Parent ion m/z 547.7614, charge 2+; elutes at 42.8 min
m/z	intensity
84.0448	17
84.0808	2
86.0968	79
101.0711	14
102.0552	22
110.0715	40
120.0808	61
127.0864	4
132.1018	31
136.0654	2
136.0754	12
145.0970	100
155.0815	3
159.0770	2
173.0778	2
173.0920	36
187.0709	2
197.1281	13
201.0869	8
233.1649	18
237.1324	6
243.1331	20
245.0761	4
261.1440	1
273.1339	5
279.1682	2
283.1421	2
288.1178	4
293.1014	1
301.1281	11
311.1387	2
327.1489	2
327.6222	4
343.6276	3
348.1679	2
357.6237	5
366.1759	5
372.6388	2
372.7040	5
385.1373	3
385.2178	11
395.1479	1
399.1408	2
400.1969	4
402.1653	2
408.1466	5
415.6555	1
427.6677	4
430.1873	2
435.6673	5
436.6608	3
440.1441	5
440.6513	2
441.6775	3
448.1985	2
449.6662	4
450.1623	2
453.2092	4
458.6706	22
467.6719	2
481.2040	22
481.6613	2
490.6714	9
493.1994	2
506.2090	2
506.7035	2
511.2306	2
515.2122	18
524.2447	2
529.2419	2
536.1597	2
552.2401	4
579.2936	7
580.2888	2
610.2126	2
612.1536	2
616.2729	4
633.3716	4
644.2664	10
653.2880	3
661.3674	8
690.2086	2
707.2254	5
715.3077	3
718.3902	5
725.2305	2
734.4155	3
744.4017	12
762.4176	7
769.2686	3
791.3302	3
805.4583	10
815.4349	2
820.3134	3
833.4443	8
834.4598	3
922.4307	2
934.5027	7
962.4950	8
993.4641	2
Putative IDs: {"TADEVHYFL": "high, 99%"}
Formula: C51H71N11O16 | Monoisotopic mass: 1093.5080 Da | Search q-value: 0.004 | From protein: Pleckstrin (PLEK, P08567) | Location: 319-327 | Stretches of unproven order: E4-V5
Annotated peaks: 145.0970: a2+; 86.0968: Imm-L/I; 120.0808: Imm-F; 110.0715: Imm-H; 173.0920: b2+; 132.1018: y1+; 481.2040: internal-DEVH; 102.0552: Imm-E; 84.0448: Imm-E-H2O; 136.0754: Imm-Y; 301.1281: internal-HY; 579.2936: y4+; 237.1324: internal-VH; 273.1339: internal-HY-CO; 366.1759: internal-EVH; 245.0761: internal-DE; 288.1178: b3+; 400.1969: internal-VHY; 653.2880: b6+; 155.0815: b2-H2O+; 448.1985: internal-HYF; 283.1421: internal-YF-CO; 311.1387: internal-YF; 348.1679: internal-EVH-H2O; 279.1682: y2+; 529.2419: internal-EVHY; 922.4307: y7+; 993.4641: y8+; 327.1489: b6++; 187.0709: internal-AD; 159.0770: internal-AD-CO

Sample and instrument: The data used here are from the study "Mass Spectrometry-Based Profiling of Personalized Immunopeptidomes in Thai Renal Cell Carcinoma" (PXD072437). The sample was prepared from Homo sapiens. Sample conditions: material: kidney tumour tissue; clinical group: renal cell carcinoma; extract: HLA class I immunopeptides (W6/32 immunoprecipitation); fraction: 5. The peptides were analyzed without enzymatic digestion. Instrument used: Q Exactive HF.